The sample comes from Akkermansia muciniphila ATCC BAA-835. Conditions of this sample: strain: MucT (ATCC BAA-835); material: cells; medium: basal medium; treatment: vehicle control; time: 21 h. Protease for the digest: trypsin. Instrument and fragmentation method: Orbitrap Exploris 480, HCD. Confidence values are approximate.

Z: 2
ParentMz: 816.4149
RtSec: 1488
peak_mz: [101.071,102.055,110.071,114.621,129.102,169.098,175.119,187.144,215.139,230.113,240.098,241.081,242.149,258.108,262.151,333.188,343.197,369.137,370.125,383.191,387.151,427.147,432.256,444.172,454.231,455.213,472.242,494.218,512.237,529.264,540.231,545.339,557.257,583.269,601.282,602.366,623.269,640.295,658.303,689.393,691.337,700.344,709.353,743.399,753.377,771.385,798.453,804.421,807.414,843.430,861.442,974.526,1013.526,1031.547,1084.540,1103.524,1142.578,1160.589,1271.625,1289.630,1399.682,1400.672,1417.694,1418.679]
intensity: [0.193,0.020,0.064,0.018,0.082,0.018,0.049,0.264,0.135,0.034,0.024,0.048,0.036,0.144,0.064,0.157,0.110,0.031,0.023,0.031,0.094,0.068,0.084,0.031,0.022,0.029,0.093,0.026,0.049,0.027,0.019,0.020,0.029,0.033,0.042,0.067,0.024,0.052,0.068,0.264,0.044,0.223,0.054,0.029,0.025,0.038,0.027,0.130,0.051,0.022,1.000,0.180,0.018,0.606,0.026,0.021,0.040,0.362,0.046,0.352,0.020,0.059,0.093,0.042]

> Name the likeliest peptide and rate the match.
  TLQEEGIGDSGLVASR, 99%

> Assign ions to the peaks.
| m/z | ion |
|---|---|
| 175.119 | y1+ |
| 262.151 | y2+ |
| 333.188 | y3+ |
| 432.256 | y4+ |
| 545.339 | y5+ |
| 602.366 | y6+ |
| 689.393 | y7+ |
| 804.421 | y8+ |
| 861.442 | y9+ |
| 974.526 | y10+ |
| 1031.547 | y11+ |
| 1160.589 | y12+ |
| 1289.630 | y13+ |
| 1417.694 | y14+ |
| 709.353 | y14++ |
| 215.139 | b2+ |
| 343.197 | b3+ |
| 472.242 | b4+ |
| 601.282 | b5+ |
| 658.303 | b6+ |
| 771.385 | b7+ |
| 843.430 | y9-H2O+ |
| 1142.578 | y12-H2O+ |
| 1271.625 | y13-H2O+ |
| 1399.682 | y14-H2O+ |
| 1400.672 | y14-NH3+ |
| 700.344 | y14-H2O++ |
| 454.231 | b4-H2O+ |
| 455.213 | b4-NH3+ |
| 583.269 | b5-H2O+ |
| 640.295 | b6-H2O+ |
| 753.377 | b7-H2O+ |
| 187.144 | a2+ |
| 807.414 | prec-H2O++ |
| 230.113 | internal-QE-CO |
| 240.098 | internal-QE-H2O |
| 242.149 | internal-LQ |
| 258.108 | internal-QE |
| 369.137 | internal-QEE-H2O |
| 387.151 | internal-QEE |
| 444.172 | internal-QEEG |
| 101.071 | imm(Q) |
| 102.055 | imm(E) |